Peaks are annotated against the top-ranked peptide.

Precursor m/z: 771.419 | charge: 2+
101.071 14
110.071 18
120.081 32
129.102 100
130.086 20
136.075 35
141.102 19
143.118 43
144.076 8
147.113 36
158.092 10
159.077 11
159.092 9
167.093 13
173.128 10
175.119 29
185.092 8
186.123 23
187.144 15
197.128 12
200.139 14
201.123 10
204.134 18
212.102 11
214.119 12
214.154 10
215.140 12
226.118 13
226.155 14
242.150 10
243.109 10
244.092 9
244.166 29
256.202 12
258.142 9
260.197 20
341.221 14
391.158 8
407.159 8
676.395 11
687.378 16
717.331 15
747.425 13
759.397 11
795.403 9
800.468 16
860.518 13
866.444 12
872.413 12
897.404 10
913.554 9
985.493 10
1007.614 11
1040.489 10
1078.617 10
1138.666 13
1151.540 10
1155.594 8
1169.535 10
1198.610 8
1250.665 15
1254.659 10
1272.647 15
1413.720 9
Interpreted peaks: y1 (147.113) | y2 (260.197) | y6 (676.395) | y7 (747.425) | y8 (860.518) | y10 (1078.617) | y11 (1250.665) | y12 (1413.720) | b6 (795.403) | b7 (866.444) | b10 (1169.535) | y1-H2O (129.102) | y1-NH3 (130.086) | b10-H2O (1151.540) | int D(+57.02)AF (391.158) | int YD(+57.02)A (407.159) | F immonium (120.081) | Y immonium (136.075)
Suggested sequence: KYD(+57.02)AFLASESLIK
Confidence: 0.90
Formula: C71H112N16O22 | Calculated monoisotopic mass: 1540.8137 Da | Taxon: Equus caballus | Neutral mass: 1540.823 Da | Order taken from the database: A4-F5, S8-S10

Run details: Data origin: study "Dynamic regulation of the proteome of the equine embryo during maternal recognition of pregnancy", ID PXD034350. The sample was sourced from Equus caballus. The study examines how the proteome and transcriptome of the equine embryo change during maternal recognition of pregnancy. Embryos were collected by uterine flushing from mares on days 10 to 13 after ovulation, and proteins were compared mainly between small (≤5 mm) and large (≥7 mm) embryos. Embryo samples concentrated on 10K Amicon filters, short SDS-PAGE, in-gel reduction, alkylation, LysC and trypsin digestion; nano-LC on a 50 cm C18 EasySpray column coupled to a Q Exactive HF-X, data-dependent acquisition, MaxQuant analysis. Digestion was done with trypsin. The experiment used HCD for fragmentation.